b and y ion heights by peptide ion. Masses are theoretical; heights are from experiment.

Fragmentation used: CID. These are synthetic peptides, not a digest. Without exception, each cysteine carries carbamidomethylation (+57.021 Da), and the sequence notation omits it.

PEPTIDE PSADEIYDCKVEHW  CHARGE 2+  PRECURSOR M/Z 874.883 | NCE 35
256.129	1	b3
342.156	14	y2
371.156	27	b4
471.199	5	y3
487.213	1	y7(2+)
500.199	15	b5
568.745	1	y8(2+)
570.267	8	y4
613.283	17	b6
625.287	2	y9(2+)
689.808	6	y10(2+)
698.362	8	y5
704.308	1	b12(2+)
747.322	5	y11(2+)
772.838	100	b13(2+)
776.346	10	b7
782.840	22	y12(2+)
826.357	13	y13(2+)
858.393	54	y6
891.373	32	b8
973.420	35	y7
1051.404	4	b9
1136.483	71	y8
1179.499	11	b10
1249.567	23	y9
1278.567	12	b11
1378.610	17	y10
1407.610	28	b12
1493.637	4	y11
1544.669	2	b13
1564.674	2	y12
1651.706	1	y13

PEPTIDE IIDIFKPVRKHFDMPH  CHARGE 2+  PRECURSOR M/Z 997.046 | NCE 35
342.202	12	b3
384.170	11	y3
455.286	6	b4
463.789	2	b8(2+)
499.197	7	y4
602.355	5	b5
632.324	4	y10(2+)
646.265	13	y5
674.417	3	b11(2+)
696.372	11	y11(2+)
730.450	2	b6
747.951	7	b12(2+)
769.906	14	y12(2+)
783.324	39	y6
805.464	32	b13(2+)
826.448	90	y13(2+)
827.503	10	b7
870.985	100	b14(2+)
883.962	26	y14(2+)
911.419	13	y7
919.511	74	b15(2+)
926.571	8	b8
940.504	11	y15(2+)

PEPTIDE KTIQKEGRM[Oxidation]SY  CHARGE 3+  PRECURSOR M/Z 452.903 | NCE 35
172.121	1	b3(2+)
182.081	1	y1
230.150	1	b2
269.113	1	y2
300.197	1	b5(2+)
315.139	1	y5(2+)
343.234	2	b3
364.719	2	b6(2+)
379.661	2	y6(2+)
393.229	6	b7(2+)
416.149	1	y3
443.708	3	y7(2+)
471.280	1	b8(2+)
471.293	1	b4
507.737	4	y8(2+)
544.798	1	b9(2+)
564.279	20	y9(2+)
572.250	1	y4
588.314	5	b10(2+)
599.388	3	b5
614.803	100	y10(2+)
629.271	8	y5
728.430	1	b6
758.314	4	y6
785.452	1	b7
886.409	1	y7
1014.467	1	y8
1127.551	1	y9

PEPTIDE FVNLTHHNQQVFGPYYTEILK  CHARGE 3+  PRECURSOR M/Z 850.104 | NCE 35
247.144	1	b2
260.197	1	y2
302.189	1	y5(2+)
361.187	3	b3
373.281	3	y3
383.721	1	y6(2+)
425.222	1	b7(2+)
474.271	1	b4
482.243	2	b8(2+)
502.324	2	y4
513.779	8	y8(2+)
542.290	3	y9(2+)
546.273	12	b9(2+)
575.319	3	b5
603.371	5	y5
610.302	61	b10(2+)
615.824	3	y10(2+)
659.836	100	b11(2+)
665.358	3	y11(2+)
712.378	3	b6
729.387	4	y12(2+)
733.370	62	b12(2+)
761.881	49	b13(2+)
766.435	6	y6
793.417	7	y13(2+)
810.408	6	b14(2+)
891.939	5	b15(2+)
918.968	5	y15(2+)
929.498	6	y7
963.480	7	b8
973.471	37	b16(2+)
987.497	10	y16(2+)
1023.995	4	b17(2+)
1026.551	41	y8
1038.021	7	y17(2+)
1083.572	63	y9
1088.516	15	b18(2+)
1091.538	4	b9
1094.563	10	y18(2+)
1145.058	13	b19(2+)
1151.584	27	y19(2+)
1201.600	18	b20(2+)
1219.597	4	b10
1230.641	80	y10
1318.665	2	b11
1329.709	13	y11
1457.767	4	y12
1465.734	1	b12
1522.755	1	b13
1585.826	1	y13

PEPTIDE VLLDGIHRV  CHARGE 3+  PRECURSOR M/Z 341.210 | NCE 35
118.086	2	y1
206.127	1	y3(2+)
213.160	13	b2
262.669	1	y4(2+)
274.187	1	y2
291.180	3	y5(2+)
326.244	1	b3
348.693	2	y6(2+)
405.235	100	y7(2+)
411.246	1	y3
441.271	1	b4
461.777	21	y8(2+)
498.292	1	b5
524.330	1	y4
581.352	1	y5
611.376	1	b6
696.379	1	y6

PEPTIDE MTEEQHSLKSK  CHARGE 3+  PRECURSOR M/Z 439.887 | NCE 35
147.113	1	y1
233.095	8	b2
234.145	1	y2
238.166	1	y4(2+)
281.682	1	y5(2+)
350.211	2	y6(2+)
362.138	17	b3
362.240	17	y3
378.653	2	b6(2+)
414.240	8	y7(2+)
422.169	29	b7(2+)
475.324	2	y4
478.711	7	b8(2+)
478.762	7	y8(2+)
542.758	2	b9(2+)
543.283	45	y9(2+)
562.356	3	y5
586.274	6	b10(2+)
593.807	100	y10(2+)
619.239	1	b5
699.415	1	y6
756.298	1	b6
827.473	1	y7
956.414	1	b8
956.516	1	y8
1171.541	1	b10

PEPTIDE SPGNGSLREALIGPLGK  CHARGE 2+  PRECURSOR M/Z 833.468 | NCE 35
242.114	2	b3
317.218	2	y3
356.156	2	b4
413.178	2	b5
414.271	15	y4
449.274	2	y9(2+)
449.723	2	b9(2+)
471.293	57	y5
485.241	2	b10(2+)
500.210	2	b6
541.783	2	b11(2+)
584.377	20	y6
598.325	5	b12(2+)
613.294	2	b7
626.836	2	b13(2+)
627.382	5	y12(2+)
655.893	9	y13(2+)
675.362	8	b14(2+)
697.461	15	y7
712.915	5	y14(2+)
741.425	46	y15(2+)
760.415	4	b16(2+)
768.498	15	y8
769.395	19	b8
897.540	4	y9
898.438	7	b9
969.475	16	b10
1053.641	8	y10
1082.559	25	b11
1166.726	5	y11
1195.643	100	b12
1252.664	31	b13
1253.758	12	y12
1310.779	7	y13
1349.717	4	b14
1424.822	1	y14
1462.801	10	b15
1481.844	2	y15
1519.823	8	b16

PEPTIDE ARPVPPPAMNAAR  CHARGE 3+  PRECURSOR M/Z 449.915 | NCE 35
159.100	2	y3(2+)
163.103	1	b3(2+)
175.119	6	y1
216.122	2	y4(2+)
228.146	4	b2
246.156	6	y2
261.163	100	b5(2+)
281.642	8	y5(2+)
309.690	66	b6(2+)
317.160	5	y6(2+)
317.193	5	y3
358.216	21	b7(2+)
365.687	35	y7(2+)
393.735	37	b8(2+)
414.213	33	y8(2+)
424.267	70	b4
431.236	42	y4
459.255	21	b9(2+)
462.740	45	y9(2+)
512.274	2	y10(2+)
516.276	9	b10(2+)
521.319	18	b5
551.795	12	b11(2+)
562.277	25	y5
587.313	31	b12(2+)
618.372	10	b6
633.314	21	y6
715.425	3	b7
730.366	63	y7
786.462	10	b8
827.419	11	y8
917.503	1	b9
924.472	1	y9

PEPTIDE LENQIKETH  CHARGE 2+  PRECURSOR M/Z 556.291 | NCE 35
156.077	2	y1
243.134	24	b2
257.124	13	y2
357.177	12	b3
378.206	2	y6(2+)
386.167	8	y3
428.232	5	b7(2+)
435.227	100	y7(2+)
478.756	11	b8(2+)
485.235	11	b4
499.749	16	y8(2+)
514.262	45	y4
598.320	20	b5
627.346	24	y5
726.414	1	b6
755.405	7	y6
855.457	17	b7
869.448	31	y7
956.505	37	b8
998.490	1	y8

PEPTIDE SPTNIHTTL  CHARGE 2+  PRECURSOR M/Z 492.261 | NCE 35
185.092	17	b2
233.150	15	y2
236.132	1	y4(2+)
286.140	6	b3
334.197	7	y3
349.695	3	y6(2+)
376.190	15	b7(2+)
400.183	38	b4
400.219	38	y7(2+)
426.714	100	b8(2+)
448.745	64	y8(2+)
471.256	32	y4
513.267	18	b5
584.340	13	y5
650.326	15	b6
698.383	17	y6
751.373	20	b7
799.431	32	y7
852.421	17	b8
896.484	1	y8

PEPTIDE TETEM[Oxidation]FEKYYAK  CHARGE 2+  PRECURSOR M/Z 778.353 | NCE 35
218.150	1	y2
231.098	5	b2
332.145	5	b3
381.213	17	y3
401.211	1	y6(2+)
461.188	5	b4
474.745	1	y7(2+)
506.718	1	b8(2+)
544.277	28	y4
548.263	7	y8(2+)
588.250	1	b9(2+)
608.223	4	b5
612.784	9	y9(2+)
663.308	100	y10(2+)
669.782	1	b10(2+)
672.372	32	y5
705.300	1	b11(2+)
727.829	5	y11(2+)
755.292	4	b6
801.414	16	y6
884.334	11	b7
948.483	28	y7
1012.429	7	b8
1095.518	22	y8
1175.493	16	b9
1224.561	6	y9
1325.608	13	y10
1338.556	22	b10
1409.593	22	b11